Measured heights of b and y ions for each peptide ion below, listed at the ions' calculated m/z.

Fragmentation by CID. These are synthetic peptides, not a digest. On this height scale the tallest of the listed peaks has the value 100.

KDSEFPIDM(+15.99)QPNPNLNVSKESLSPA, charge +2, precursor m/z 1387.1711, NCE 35
607.272 9 b5
704.325 1 b6
731.393 5 y7
758.343 1 b13^2+
817.409 8 b7
818.425 10 y8
917.494 3 y9
932.436 43 b8
978.970 2 y18^2+
1031.537 5 y10
1079.471 4 b9
1084.039 4 y20^2+
1086.026 2 b19^2+
1144.621 10 y11
1150.547 9 b20^2+
1157.573 5 y21^2+
1194.063 5 b21^2+
1207.530 14 b10
1222.094 2 y22^2+
1250.605 25 b22^2+
1258.664 2 y12
1265.610 8 y23^2+
1294.121 47 b23^2+
1304.583 2 b11
1342.647 2 b24^2+
1355.717 100 y13
1418.626 12 b12
1469.759 2 y14
1566.812 19 y15
1629.721 3 b14
1694.871 1 y16
1742.805 6 b15
1841.906 22 y17
1856.848 3 b16
1955.917 5 b17
1956.933 9 y18

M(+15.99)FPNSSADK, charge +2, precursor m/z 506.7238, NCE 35
295.111 23 b2
359.672 7 y7^2+
420.209 4 y4
621.284 2 y6
718.337 100 y7
865.405 2 y8
866.335 3 b8

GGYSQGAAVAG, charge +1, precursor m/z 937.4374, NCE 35
445.241 1 y6
493.204 2 b5
550.226 1 b6
573.299 3 y7
621.263 5 b7
660.331 4 y8
692.300 20 b8
791.368 100 b9
823.394 2 y9
862.405 99 b10

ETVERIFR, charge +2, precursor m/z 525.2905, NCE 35
175.119 21 y1
231.098 3 b2
296.190 26 y4^2+
322.187 2 y2
330.166 2 b3
360.711 6 y5^2+
410.245 13 y6^2+
435.271 2 y3
459.209 6 b4
460.769 100 y7^2+
591.373 10 y4
720.415 5 y5
819.484 3 y6
875.462 21 b7

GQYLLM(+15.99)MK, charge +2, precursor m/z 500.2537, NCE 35
147.113 2 y1
186.087 26 b2
278.153 5 y2
349.151 23 b3
407.714 5 y6^2+
425.189 26 y3
462.235 19 b4
471.743 16 y7^2+
538.273 34 y4
575.319 12 b5
651.357 41 y5
722.354 7 b6
814.420 100 y6
853.395 6 b7

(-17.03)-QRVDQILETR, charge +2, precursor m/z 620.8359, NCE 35
268.140 9 b2
276.167 66 y2
367.209 3 b3
405.209 8 y3
482.236 89 b4
483.256 13 b8^2+
487.269 1 y8^2+
518.293 18 y4
610.294 8 b5
631.377 8 y5
723.378 11 b6
759.436 69 y6
836.462 18 b7
874.463 10 y7
965.505 100 b8
973.531 15 y8
1066.553 6 b9

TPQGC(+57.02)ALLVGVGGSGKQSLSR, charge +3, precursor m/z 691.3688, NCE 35
262.151 1 y2
384.188 2 b4
388.225 1 y7^2+
431.741 2 y8^2+
460.251 3 y9^2+
462.267 3 y4
488.762 14 y10^2+
538.296 5 y11^2+
544.218 2 b5
566.807 33 y12^2+
590.326 8 y5
615.255 5 b6
616.341 25 y13^2+
672.883 44 y14^2+
718.421 3 y6
728.340 5 b7
729.425 23 y15^2+
741.890 1 b16^2+
764.944 20 y16^2+
775.442 5 y7
841.424 9 b8
844.959 15 y17^2+
862.474 2 y8
873.470 100 y18^2+
905.978 4 b19^2+
919.496 6 y9
937.499 55 y19^2+
940.492 5 b9
976.517 15 y10
986.026 3 y20^2+
997.514 4 b10
1075.585 2 y11
1132.607 6 y12
1231.675 2 y13

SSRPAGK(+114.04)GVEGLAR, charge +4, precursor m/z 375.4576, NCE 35
175.119 28 y1
180.124 6 y3^2+
208.634 12 y4^2+
214.616 2 b4^2+
246.156 69 y2
250.135 10 b5^2+
273.156 5 y5^2+
278.646 5 b6^2+
285.819 3 b8^3+
315.182 1 y8^3+
318.842 50 b9^3+
322.690 7 y6^2+
331.172 16 b3
334.189 4 y9^3+
351.201 3 y7^2+
357.868 4 y10^3+
359.240 20 y3
361.856 70 b10^3+
380.863 3 b11^3+
390.219 12 y11^3+
399.714 11 b7^2+
416.262 100 y4
418.558 10 b12^3+
428.225 13 b4
442.237 72 b13^3+
471.264 41 y13^3+
472.270 39 y8^2+
477.759 21 b9^2+
499.262 9 b5
500.780 20 y9^2+
536.299 5 y10^2+
542.281 24 b10^2+
545.304 49 y5
556.284 3 b6
570.791 15 b11^2+
584.825 4 y11^2+
627.333 2 b12^2+
701.394 2 y7

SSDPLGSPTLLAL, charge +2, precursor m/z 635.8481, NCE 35
203.139 2 y2
290.098 4 b3
316.223 3 y3
429.307 4 y4
500.235 21 b5
530.355 4 y5
557.257 29 b6
627.408 100 y6
644.289 32 b7
714.440 16 y7
741.341 1 b8
771.461 28 y8
842.389 3 b9
884.545 4 y9
955.473 5 b10
981.598 2 y10
1068.557 16 b11
1139.594 4 b12

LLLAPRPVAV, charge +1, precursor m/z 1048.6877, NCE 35
340.259 4 b3
385.245 20 y4
411.297 6 b4
508.349 2 b5
541.346 4 y5
638.398 47 y6
664.450 100 b6
709.436 23 y7
761.503 3 b7
822.520 14 y8
860.572 15 b8
931.609 55 b9
935.604 5 y9

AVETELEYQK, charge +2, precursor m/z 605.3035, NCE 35
171.113 2 b2
275.171 6 y2
300.155 15 b3
401.203 14 b4
438.235 75 y3
455.729 7 y7^2+
520.251 47 y8^2+
530.246 53 b5
567.277 89 y4
569.785 5 y9^2+
643.330 52 b6
680.361 100 y5
772.372 56 b7
809.404 36 y6
910.452 82 y7
935.436 13 b8
1039.494 89 y8
1063.494 37 b9

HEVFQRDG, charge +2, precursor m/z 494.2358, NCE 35
267.109 51 b2
311.651 1 y5^2+
347.167 5 y3
366.177 11 b3
399.206 7 b6^2+
456.720 18 b7^2+
475.226 9 y4
513.246 6 b4
622.294 40 y5
721.363 100 y6
850.405 35 y7

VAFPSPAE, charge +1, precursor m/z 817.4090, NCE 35
316.150 29 y3
318.181 2 b3
403.182 4 y4
500.235 100 y5
502.266 11 b5
599.319 1 b6
647.304 44 y6
670.356 18 b7